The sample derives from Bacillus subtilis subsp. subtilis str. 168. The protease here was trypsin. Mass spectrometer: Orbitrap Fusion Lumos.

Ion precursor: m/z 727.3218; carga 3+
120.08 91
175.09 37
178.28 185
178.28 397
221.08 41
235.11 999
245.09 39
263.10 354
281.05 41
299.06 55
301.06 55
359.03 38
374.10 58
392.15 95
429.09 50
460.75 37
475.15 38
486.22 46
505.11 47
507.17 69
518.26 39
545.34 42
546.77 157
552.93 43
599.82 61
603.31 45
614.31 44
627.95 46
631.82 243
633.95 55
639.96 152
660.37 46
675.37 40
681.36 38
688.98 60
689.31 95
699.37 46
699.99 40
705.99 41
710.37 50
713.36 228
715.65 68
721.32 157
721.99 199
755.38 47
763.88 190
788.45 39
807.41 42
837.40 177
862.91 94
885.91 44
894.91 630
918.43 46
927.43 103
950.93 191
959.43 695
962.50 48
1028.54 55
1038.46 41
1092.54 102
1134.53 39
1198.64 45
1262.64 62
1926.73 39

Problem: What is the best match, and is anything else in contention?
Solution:
1) DFEDM(ox)TYGLGDLM(ox)DELRK | 99%

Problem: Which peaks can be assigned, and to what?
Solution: 120.08 -> imm(F) | 235.11 -> a2 | 245.09 -> b2-H2O | 263.10 -> b2 | 392.15 -> b3 | 460.75 -> y7++ | 507.17 -> b4 | 518.26 -> y8++ | 545.34 -> y4 | 546.77 -> y9++ | 599.82 -> y11-CH4SO++ | 603.31 -> y10++ | 631.82 -> y11++ | 639.96 -> y16+++ | 660.37 -> y5 | 681.36 -> y12-CH4SO++ | 688.98 -> y17+++ | 689.31 -> y17+++ isotope | 705.99 -> prec-CH4SO+++ | 713.36 -> y12++ | 721.32 -> prec-H2O+++ | 763.88 -> y13++ | 807.41 -> y6 | 837.40 -> y14++ | 862.91 -> y15-CH4SO++ | 885.91 -> y15-H2O++ | 894.91 -> y15++ | 927.43 -> y16-CH4SO++ | 959.43 -> y16++ | 1028.54 -> y9-CH4SO | 1092.54 -> y9 | 1198.64 -> y11-CH4SO | 1262.64 -> y11